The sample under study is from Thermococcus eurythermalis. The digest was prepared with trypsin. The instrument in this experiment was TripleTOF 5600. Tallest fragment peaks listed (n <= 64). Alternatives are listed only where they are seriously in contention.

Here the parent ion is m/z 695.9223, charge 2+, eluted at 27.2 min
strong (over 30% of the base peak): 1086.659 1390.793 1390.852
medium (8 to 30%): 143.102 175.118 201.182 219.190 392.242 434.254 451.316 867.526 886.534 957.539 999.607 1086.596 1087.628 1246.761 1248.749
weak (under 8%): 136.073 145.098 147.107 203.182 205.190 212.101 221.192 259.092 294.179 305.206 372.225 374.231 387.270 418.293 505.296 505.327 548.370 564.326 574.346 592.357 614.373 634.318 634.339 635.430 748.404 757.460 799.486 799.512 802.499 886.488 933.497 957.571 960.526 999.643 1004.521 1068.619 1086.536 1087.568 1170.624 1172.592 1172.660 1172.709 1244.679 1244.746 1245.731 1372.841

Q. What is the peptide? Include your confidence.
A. (itraq8)-SISPITVTLR
Chance of being right: 90%

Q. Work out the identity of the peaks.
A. 175.118 y1, 799.512 y7, 886.534 y8, 999.607 y9, 392.242 b1, 505.327 b2, 592.357 b3, 802.499 b5, 372.225 y3-NH3, 574.346 b3-H2O, 1390.852 parent

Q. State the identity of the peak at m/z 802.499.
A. The m/z 802.499 peak is b5, meaning the first 5 residues (SISPI), charge 1+.